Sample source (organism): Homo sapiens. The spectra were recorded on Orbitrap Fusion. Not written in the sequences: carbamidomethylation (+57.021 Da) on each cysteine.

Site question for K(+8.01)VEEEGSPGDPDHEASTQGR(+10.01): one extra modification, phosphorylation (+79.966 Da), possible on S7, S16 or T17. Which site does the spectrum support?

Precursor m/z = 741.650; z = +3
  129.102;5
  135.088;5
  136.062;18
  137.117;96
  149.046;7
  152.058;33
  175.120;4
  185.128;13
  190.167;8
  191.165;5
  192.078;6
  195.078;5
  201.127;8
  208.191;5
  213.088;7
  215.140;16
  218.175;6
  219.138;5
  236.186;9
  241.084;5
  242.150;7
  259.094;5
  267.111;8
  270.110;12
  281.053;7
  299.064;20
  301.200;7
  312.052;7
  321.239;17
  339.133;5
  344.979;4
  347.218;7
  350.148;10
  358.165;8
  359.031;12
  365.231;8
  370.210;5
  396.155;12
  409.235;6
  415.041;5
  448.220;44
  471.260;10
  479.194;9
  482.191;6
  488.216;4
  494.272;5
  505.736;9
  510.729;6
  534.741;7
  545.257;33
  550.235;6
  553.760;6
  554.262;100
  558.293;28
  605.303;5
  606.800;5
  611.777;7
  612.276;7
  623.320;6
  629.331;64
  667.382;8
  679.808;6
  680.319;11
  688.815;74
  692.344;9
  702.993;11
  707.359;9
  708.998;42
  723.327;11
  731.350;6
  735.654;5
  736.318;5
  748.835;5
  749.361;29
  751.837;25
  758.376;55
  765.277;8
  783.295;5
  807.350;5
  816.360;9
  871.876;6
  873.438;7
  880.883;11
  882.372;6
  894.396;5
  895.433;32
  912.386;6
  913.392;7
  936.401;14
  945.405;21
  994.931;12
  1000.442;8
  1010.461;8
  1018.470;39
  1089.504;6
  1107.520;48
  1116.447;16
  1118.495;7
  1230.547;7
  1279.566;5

Result: site S7, K(+8.01)VEEEGS(+79.97)PGDPDHEASTQGR(+10.01). There is a fit between y10²⁺ at 554.262, y6 at 629.331 and y13²⁺ at 688.815 and S7, and none between y10²⁺ at 554.262, y6 at 629.331 and y13²⁺ at 688.815 and S16. The fragment evidence, y10²⁺ at 554.262, y6 at 629.331 and y13²⁺ at 688.815, agrees with S7 but not with T17.

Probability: 0.99
Interpreted peaks: y1 = 185.128; y2 = 242.150; y3 = 370.210; y4 = 471.260; y5 = 558.293; y6 = 629.331; y7 = 758.376; y8 = 895.433; y8²⁺ = 448.220; y9 = 1010.461; y9²⁺ = 505.736; y10 = 1107.520; y10²⁺ = 554.262; y11²⁺ = 611.777; y12 = 1279.566; y13²⁺ = 688.815; b2 = 236.186; b3 = 365.231; b4 = 494.272; b5 = 623.320; b10 = 1116.447; y10-H2O = 1089.504; y10-H2O²⁺ = 545.257; y13-H2O²⁺ = 679.808; y14-H3PO4²⁺ = 723.327; y15-H3PO4²⁺ = 751.837; y16-H3PO4²⁺ = 816.360; y17-H3PO4²⁺ = 880.883; y18-H3PO4²⁺ = 945.405; y19-H3PO4²⁺ = 994.931; b2-H2O = 218.175; b3-H2O = 347.218; b5-H2O = 605.303; b7-H3PO4 = 749.361; b10-H3PO4 = 1018.470; b12-H3PO4 = 1230.547; b14-H3PO4²⁺ = 748.835; a2 = 208.191; precursor-H3PO4³⁺ = 708.998; precursor-H2O³⁺ = 735.654; int DP = 213.088; int EE-H2O = 241.084; int EE = 259.094; int HE = 267.111; int PGD = 270.110; int PDH = 350.148; int VEE = 358.165; int PDHE = 479.194; int PGDPD = 482.191; int PDHEA = 550.235; y11²⁺ 13C = 612.276